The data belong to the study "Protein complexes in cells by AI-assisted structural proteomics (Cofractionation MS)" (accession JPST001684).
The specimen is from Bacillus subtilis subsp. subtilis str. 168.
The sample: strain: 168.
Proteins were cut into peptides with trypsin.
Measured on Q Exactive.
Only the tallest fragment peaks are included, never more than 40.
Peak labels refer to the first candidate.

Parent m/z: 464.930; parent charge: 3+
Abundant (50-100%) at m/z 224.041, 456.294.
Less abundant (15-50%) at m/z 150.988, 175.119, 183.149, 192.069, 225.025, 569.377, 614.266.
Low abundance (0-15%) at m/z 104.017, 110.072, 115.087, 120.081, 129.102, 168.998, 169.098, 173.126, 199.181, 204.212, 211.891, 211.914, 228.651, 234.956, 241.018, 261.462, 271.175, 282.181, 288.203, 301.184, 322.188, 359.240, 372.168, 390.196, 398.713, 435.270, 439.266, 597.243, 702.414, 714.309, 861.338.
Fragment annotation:
- Imm-H, 110.072
- Imm-F, 120.081
- int. PA, 169.098
- y1, 175.119
- y4++, 228.651
- y2-NH3, 271.175
- int. LPA, 282.181
- y2, 288.203
- y3, 359.240
- b3, 372.168
- y4-NH3, 439.266
- y4, 456.294
- y5, 569.377
- b5-NH3, 597.243
- b5, 614.266
Best candidate: SFHNQPILPAIR
How sure: 99%
Monoisotopic mass: 1391.7674 Da; Protein match: Glycerol uptake operon antiterminator regulatory protein (glpP, P30300); Protein's organism: Bacillus subtilis; Measured neutral mass: 1391.768 Da; Order not fixed by the main ion series: S1-H3, N4-Q5, P6-I7